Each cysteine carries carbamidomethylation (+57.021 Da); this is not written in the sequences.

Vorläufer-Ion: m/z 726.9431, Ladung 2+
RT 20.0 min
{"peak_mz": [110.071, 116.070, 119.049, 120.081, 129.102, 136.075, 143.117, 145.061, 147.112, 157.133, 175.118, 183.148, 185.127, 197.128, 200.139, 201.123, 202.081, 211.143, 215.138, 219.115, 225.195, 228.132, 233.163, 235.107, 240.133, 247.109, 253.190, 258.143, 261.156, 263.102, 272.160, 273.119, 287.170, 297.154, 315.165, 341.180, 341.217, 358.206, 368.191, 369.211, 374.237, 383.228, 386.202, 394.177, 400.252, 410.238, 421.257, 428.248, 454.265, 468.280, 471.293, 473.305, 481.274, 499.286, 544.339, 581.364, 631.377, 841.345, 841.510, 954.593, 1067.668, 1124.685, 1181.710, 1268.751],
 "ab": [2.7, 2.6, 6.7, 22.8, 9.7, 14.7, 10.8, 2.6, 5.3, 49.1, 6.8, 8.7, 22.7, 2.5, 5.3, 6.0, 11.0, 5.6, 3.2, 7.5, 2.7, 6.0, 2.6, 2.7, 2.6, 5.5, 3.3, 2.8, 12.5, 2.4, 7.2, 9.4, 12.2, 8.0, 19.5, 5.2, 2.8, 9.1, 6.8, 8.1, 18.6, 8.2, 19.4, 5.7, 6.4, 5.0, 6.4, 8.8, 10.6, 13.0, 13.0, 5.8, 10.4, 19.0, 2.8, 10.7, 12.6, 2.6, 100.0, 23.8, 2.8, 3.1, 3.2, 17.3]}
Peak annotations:
129.102: y1-H2O
145.061: int SG
147.112: y1
157.133: a2
183.148: int LP-CO
185.127: b2
201.123: int IS
202.081: int SGG
211.143: int LP
228.132: int GGL
240.133: int ISG-H2O
258.143: int ISG
261.156: y3
272.160: b3
315.165: int ISGG
341.217: int GGLL
358.206: a5
368.191: b5-H2O
369.211: int PISA
374.237: y4
386.202: b5
421.257: y9++
468.280: int PISAV
471.293: a6
473.305: y5
481.274: b6-H2O
499.286: b6
544.339: y6
581.364: int PISAVL
631.377: y7
841.510: y9
954.593: y10
1067.668: y11
1124.685: y12
1181.710: y13
1268.751: y14
Best candidate: AISGGLLPISAVLGGK (prob. 99%)
Mods: none; Precursor error: +0.3 ppm; Bond coverage: 12 of 15; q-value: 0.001; Protein: Probable ornithine aminotransferase (oatA, Q54JP5); Protein positions: 268-283; Taxon: Dictyostelium discoideum; Precursor neutral mass: 1451.872 Da; Order not shown by the fragments: A1-I2, P8-I9

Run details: The study's record names Dictyostelium discoideum and Salmonella enterica subsp. enterica serovar Typhimurium str. 14028S. The sample: fraction: gel slice 6. Proteolysis: trypsin. Run on Q Exactive, fragmented with HCD.